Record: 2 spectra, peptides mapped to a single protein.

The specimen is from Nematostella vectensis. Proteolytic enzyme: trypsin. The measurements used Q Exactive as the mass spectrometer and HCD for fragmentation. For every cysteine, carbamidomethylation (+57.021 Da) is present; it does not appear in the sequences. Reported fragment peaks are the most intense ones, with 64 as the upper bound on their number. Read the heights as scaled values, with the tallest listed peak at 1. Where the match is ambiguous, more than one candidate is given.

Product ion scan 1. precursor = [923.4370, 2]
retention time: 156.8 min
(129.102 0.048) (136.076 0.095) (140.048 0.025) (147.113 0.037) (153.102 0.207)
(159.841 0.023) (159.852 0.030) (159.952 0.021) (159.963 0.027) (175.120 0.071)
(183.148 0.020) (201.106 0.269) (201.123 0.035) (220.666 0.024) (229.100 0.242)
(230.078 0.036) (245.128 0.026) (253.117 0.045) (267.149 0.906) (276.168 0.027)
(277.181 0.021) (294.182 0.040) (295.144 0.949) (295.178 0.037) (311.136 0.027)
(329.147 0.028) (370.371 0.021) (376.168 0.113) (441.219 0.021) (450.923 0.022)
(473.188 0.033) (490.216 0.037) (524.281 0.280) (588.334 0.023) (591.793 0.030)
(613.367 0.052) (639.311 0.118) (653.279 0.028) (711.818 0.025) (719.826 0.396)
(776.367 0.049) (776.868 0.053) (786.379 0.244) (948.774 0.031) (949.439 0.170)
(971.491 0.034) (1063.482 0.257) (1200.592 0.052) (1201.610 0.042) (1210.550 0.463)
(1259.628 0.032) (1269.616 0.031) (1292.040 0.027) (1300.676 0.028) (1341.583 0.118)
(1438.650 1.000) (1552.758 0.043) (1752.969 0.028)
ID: FFIPMFNYFDFTTR (confident)
Marked peaks: {"136.076": "imm. Y", "175.120": "y1+", "201.106": "internal PM-CO", "229.100": "internal PM", "267.149": "a2+", "276.168": "y2+", "295.144": "b2+", "311.136": "internal YF", "376.168": "internal PMF", "524.281": "y4+", "639.311": "y5+", "653.279": "internal PMFNY", "719.826": "y11++", "776.367": "y12++", "776.868": "y12++ iso1", "786.379": "y6+", "949.439": "y7+", "1063.482": "y8+", "1210.550": "y9+", "1341.583": "y10+", "1438.650": "y11+"}

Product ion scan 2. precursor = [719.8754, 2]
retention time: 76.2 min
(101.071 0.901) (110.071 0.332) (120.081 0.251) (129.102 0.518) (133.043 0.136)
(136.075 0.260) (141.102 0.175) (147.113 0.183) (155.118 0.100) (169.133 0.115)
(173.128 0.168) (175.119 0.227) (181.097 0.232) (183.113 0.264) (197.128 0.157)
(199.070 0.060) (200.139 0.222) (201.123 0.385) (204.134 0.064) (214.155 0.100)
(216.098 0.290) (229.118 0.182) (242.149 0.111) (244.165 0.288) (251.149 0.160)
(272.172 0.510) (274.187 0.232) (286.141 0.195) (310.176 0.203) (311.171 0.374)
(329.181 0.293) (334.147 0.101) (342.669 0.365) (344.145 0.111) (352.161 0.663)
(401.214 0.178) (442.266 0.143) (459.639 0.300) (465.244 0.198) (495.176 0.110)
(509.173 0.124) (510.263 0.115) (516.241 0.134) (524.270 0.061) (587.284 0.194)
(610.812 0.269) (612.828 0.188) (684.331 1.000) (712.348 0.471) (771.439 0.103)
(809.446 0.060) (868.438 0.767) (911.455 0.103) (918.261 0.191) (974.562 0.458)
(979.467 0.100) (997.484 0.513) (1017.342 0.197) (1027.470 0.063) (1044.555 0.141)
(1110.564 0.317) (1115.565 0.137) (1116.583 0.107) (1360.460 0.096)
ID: LSQLEGVTSDVYK (confident)
Marked peaks: {"101.071": "imm. Q", "129.102": "y1-H2O+", "136.075": "imm. Y", "147.113": "y1+", "173.128": "a2+", "183.113": "b2-H2O+", "201.123": "b2+", "286.141": "internal EGV", "310.176": "y2+", "311.171": "b3-H2O+", "329.181": "b3+", "442.266": "b4+", "524.270": "y4+", "610.812": "y11-H2O++", "712.348": "y6+", "868.438": "y8+", "979.467": "y9-H2O+", "997.484": "y9+", "1110.564": "y10+"}
Likely co-fragmented peptide: CECSHEDVLDDLPADEPR, charge 3, m/z 719.63; its peaks: y1+ 175.119, y2+ 272.172, y3+ 401.214, y4+ 516.241, y6+ 684.331, b8+ 1017.342, y9+ 1027.470

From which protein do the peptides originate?
Vacuolar protein sorting-associated protein 35 (NEMVEDRAFT_v1g161846, A7RRD4).

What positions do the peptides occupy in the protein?
LSQLEGVTSDVYK (200-212), FFIPMFNYFDFTTR (392-405).

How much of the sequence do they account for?
The protein has 768 residues and they cover 27 of them (4%).